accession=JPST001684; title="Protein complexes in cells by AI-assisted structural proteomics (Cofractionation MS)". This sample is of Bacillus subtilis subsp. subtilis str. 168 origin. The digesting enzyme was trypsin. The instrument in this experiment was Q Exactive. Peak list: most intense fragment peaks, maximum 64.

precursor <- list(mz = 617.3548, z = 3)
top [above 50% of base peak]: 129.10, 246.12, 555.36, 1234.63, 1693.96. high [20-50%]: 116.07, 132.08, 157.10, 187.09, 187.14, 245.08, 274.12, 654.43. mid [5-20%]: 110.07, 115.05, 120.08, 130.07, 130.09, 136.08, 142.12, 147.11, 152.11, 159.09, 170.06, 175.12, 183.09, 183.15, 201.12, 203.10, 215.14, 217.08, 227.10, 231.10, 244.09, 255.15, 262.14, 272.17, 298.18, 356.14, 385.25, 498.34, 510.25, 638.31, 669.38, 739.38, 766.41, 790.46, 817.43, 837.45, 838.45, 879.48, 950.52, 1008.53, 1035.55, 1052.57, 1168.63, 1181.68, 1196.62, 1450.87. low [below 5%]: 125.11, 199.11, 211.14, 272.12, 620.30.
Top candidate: GVDQIRPLSSE(+14.02)VGLLPR
Match probability: 85%
Next best: nothing close
Mods: methylation on E11
Monoisotopic mass: 1849.0421 Da
Share of listed intensity explained: 39%
Cleavages seen: 11 of 16
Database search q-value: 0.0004
Protein: Polyribonucleotide nucleotidyltransferase (pnp, P50849)
Species: Bacillus subtilis
Observed mass: 1849.043 Da
Residues whose order the peaks leave open: G1-V2, I5-R6, L8-E11
Annotated peaks: 175.12 = y1, 272.17 = y2, 385.25 = y3, 498.34 = y4, 555.36 = y5, 654.43 = y6, 1181.68 = y11, 1450.87 = y13, 1693.96 = y15, 157.10 = b2, 272.12 = b3, 669.38 = b6, 766.41 = b7, 1196.62 = b11, 255.15 = y2-NH3, 1035.55 = b10-H2O, 129.10 = a2, 1168.63 = a11, 298.18 = PLS internal